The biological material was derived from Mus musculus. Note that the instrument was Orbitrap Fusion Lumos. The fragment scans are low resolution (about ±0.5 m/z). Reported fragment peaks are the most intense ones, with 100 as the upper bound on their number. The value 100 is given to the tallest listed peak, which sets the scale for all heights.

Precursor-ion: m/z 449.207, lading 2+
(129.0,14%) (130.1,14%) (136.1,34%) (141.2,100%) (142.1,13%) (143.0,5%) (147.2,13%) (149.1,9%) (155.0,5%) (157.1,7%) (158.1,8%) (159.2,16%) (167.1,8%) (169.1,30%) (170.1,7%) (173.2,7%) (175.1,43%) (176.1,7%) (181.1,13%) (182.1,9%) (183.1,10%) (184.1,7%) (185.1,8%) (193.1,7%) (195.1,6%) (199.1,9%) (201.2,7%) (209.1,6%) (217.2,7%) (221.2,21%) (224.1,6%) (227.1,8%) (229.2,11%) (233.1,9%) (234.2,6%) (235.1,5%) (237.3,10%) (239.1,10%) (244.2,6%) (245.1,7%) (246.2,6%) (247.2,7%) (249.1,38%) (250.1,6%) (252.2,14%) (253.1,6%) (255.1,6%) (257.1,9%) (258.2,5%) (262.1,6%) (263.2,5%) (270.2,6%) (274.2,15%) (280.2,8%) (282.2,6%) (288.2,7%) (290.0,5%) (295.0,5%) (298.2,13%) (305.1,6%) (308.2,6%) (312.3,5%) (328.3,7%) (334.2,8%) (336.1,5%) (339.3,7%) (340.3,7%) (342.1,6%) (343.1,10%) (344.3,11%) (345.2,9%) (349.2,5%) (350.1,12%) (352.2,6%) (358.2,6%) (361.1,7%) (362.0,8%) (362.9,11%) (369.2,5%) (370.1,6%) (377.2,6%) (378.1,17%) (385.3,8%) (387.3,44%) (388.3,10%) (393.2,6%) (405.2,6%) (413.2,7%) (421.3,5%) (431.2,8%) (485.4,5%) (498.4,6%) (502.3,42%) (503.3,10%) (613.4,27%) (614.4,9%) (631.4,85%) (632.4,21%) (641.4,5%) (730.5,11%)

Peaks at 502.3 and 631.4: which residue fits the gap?
The spacing of 129.1 matches glutamate (E), whose residue mass is 129.0.

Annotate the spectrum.
175.1 = y1+ +R, 274.2 = y2+ +V, 387.3 = y3+ +L, 502.3 = y4+ +D, 631.4 = y5+ +E, 730.5 = y6+ +V, 157.1 = y1-H2O+, 158.1 = y1-NH3+, 613.4 = y5-H2O+, 169.1 = b2-H3PO4+, 249.1 = b2-H2O+, 298.2 = b3-H3PO4+, 378.1 = b3-H2O+, 413.2 = b4-H3PO4+, 239.1 = a2+, 388.3 = y3+ isotope, 503.3 = y4+ isotope, 632.4 = y5+ isotope

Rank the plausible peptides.
S[Phospho]VEDLVR (confidence 99%)

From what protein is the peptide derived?
Endonuclease/exonuclease/phosphatase family domain-containing protein 1 (Eepd1, Q3TGW2), residues 173 to 179.